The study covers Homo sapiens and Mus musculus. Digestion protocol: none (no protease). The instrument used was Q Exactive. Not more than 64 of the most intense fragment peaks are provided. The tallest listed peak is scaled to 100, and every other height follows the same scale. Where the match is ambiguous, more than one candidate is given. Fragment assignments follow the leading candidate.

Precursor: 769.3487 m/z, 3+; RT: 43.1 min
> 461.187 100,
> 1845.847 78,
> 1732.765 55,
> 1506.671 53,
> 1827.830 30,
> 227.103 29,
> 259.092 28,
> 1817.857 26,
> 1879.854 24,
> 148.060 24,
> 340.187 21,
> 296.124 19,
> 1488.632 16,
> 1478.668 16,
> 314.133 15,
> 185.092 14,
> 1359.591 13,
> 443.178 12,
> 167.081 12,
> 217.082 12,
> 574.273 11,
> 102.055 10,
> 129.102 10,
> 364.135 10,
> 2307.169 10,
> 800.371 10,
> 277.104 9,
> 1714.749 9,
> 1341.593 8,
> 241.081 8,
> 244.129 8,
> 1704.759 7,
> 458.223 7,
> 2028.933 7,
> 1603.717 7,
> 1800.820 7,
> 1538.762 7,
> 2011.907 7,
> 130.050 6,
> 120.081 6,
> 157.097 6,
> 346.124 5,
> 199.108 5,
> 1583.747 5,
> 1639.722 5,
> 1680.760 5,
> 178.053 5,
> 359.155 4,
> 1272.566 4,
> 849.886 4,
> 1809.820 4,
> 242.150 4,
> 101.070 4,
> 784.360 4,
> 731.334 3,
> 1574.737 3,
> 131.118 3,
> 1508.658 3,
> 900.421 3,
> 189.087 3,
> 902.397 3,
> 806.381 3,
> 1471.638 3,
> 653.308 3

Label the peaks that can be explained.
y4 461.187
b17 1845.847
b16 1732.765
b14 1506.671
b17-H2O 1827.830
b2-NH3 227.103
y2-H2O 259.092
a17 1817.857
y1 148.060
int(PEL) 340.187
int(PSE-H2O) 296.124
a14 1478.668
int(PSE) 314.133
int(PS) 185.092
b13 1359.591
y4-H2O 443.178
int(PS-H2O) 167.081
int(ES) 217.082
y5 574.273
imm. E 102.055
y3 364.135
y7 800.371
y2 277.104
b16-H2O 1714.749
b13-H2O 1341.593
b2 244.129
a16 1704.759
b4 458.223
b15 1603.717
b19-H2O 2011.907
y1-H2O 130.050
imm. F 120.081
int(PS-CO) 157.097
y3-H2O 346.124
b3 359.155
b12 1272.566
imm. Q 101.070
int(ES-CO) 189.087

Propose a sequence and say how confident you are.
KDDVKEGEGGQESFPELPSEE (prob. 99%)

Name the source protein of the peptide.
Protein Niban 1 (NIBAN1, Q9BZQ8, Homo sapiens), residues 908 to 928.

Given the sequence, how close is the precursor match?
The calculated m/z comes out at 769.3484, for an error of +0.4 ppm.

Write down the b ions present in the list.
b2, b3, b4, b12, b13, b14, b15, b16 and b17.

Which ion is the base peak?
For m/z 461.187, the assignment is y4: the last 4 residues (PSEE), charge 1+.